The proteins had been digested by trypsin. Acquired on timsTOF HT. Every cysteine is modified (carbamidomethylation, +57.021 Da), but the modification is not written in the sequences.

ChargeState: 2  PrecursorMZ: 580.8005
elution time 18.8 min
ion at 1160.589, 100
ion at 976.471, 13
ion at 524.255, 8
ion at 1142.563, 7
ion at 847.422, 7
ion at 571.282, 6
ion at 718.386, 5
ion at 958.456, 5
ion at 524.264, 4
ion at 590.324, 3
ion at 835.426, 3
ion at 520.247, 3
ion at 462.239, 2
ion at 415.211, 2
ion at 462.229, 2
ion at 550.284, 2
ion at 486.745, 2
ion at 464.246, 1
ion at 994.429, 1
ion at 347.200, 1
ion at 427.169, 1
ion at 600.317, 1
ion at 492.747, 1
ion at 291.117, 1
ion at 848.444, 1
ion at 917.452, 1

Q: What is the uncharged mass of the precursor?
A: 1159.586 Da, the result of (m/z minus 1.00728) times 2.

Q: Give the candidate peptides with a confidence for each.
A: LAEEQKDTAR
Est. probability: 0.99

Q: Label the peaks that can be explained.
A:
| m/z | ion |
|---|---|
| 347.200 | y3 |
| 462.229 | y4 |
| 590.324 | y5 |
| 718.386 | y6 |
| 847.422 | y7 |
| 976.471 | y8 |
| 524.255 | y9^2 |
| 571.282 | b5 |
| 415.211 | y7-18^2 |
| 958.456 | y8-18 |
| 1160.589 | prec |

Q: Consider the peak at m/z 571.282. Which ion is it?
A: The annotation at m/z 571.282 is b5, which stands for the first 5 residues (LAEEQ), charge 1+.

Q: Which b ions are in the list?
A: b5.

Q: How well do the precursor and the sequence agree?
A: That is an error of +2.7 ppm, since the calculated m/z is 580.7989.

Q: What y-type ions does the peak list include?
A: y3, y4, y5, y6, y7, y8 and y9.